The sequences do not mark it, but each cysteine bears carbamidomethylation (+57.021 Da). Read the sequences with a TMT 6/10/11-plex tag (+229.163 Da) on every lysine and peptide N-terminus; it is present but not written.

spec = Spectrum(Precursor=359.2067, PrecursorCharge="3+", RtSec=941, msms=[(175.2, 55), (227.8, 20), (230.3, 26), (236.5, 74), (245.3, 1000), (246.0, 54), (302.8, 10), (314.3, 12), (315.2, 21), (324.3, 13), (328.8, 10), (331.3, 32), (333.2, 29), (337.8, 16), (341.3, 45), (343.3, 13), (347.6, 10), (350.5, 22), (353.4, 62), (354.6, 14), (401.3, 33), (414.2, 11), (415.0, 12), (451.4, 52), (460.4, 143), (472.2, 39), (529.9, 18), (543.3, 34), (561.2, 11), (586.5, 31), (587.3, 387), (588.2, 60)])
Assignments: 175.2 (y_1 +R) | 245.3 (y_4++ +ASR) | 587.3 (b_3 +ELD) | 451.4 (b_6++ +ASR) | 401.3 (y_3-NH3) | 353.4 (precursor-H2O+++) | 588.2 (b_3 iso1)
Match: ELDASRR, probability 98%
Mods: only the fixed ones; Precursor mass error: -0.2 ppm; Explained intensity: 70%; Bond coverage: 2 of 6; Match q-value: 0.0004; Measured neutral mass: 1074.598 Da; Residues whose order the peaks leave open: E1-D3, A4-R6

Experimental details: Taxonomy: Mus musculus. Proteolysis was carried out with trypsin. Acquired with CID fragmentation. Fragments were measured at unit resolution, so match them within 0.5 m/z.